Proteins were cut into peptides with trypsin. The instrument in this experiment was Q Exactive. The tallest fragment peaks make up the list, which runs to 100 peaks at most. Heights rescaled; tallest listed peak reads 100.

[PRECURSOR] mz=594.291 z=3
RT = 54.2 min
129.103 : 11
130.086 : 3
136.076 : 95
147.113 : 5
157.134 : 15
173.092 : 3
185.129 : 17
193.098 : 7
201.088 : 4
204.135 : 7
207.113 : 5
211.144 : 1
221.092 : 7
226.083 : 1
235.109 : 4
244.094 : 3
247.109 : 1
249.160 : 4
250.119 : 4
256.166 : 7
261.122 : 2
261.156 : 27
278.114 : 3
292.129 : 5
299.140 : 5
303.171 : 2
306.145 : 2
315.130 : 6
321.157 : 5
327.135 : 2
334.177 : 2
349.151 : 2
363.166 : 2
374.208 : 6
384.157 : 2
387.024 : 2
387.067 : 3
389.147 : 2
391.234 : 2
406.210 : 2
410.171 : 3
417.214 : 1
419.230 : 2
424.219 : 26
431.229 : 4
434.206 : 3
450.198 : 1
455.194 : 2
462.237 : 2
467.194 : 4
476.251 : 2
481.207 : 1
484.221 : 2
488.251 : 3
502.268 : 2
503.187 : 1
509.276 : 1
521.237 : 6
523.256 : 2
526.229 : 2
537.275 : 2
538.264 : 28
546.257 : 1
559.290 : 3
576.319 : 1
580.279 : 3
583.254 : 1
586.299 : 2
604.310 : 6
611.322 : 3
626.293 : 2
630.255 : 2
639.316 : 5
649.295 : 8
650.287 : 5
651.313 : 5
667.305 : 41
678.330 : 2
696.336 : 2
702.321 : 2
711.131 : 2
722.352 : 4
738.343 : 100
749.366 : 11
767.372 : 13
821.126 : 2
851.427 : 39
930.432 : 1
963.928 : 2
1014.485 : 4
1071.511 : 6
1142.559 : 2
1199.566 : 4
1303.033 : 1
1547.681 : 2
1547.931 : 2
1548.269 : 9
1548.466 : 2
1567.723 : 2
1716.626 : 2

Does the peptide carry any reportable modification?
No.

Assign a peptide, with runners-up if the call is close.
* LAAYYGAGYLAENYGGK - very strong

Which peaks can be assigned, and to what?
y1 at 147.113, y2 at 204.135, y3 at 261.156, y4 at 424.219, y5 at 538.264, y6 at 667.305, y7 at 738.343, y8 at 851.427, y9 at 1014.485, y10 at 1071.511, y11 at 1142.559, y12 at 1199.566, b2 at 185.129, b3 at 256.166, b4 at 419.230, b6 at 639.316, b8 at 767.372, b9 at 930.432, y1-H2O at 129.103, y1-NH3 at 130.086, y4-H2O at 406.210, y5-NH3 at 521.237, y5-NH3++ at 261.122, y6-H2O at 649.295, y8-H2O++ at 417.214, b8-H2O at 749.366, a2 at 157.134, a4 at 391.234, a6 at 611.322, internal AE-CO at 173.092, internal YG-CO at 193.098, internal AE at 201.088, internal AY-CO at 207.113, internal YG at 221.092, internal EN-H2O at 226.083, internal AY at 235.109, internal EN at 244.094, internal NY-CO at 250.119, internal NY at 278.114, internal YGA at 292.129, internal YY-CO at 299.140, internal AAY at 306.145, internal AEN at 315.130, internal YY at 327.135, internal GYL at 334.177, internal YGAG at 349.151, internal YYG at 384.157, internal AYYG at 455.194, imm. Y at 136.076

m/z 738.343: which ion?
At m/z 738.343 the ion is y7, which denotes the last 7 residues (AENYGGK), charge 1+.

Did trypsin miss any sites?
No missed sites.

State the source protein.
Electron transport complex, RnfABCDGE type, G subunit (rnfG, A0A0B7GRV7, Treponema phagedenis), residues 345 to 361.

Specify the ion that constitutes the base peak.
The m/z 738.343 peak is y7, meaning the last 7 residues (AENYGGK), charge 1+.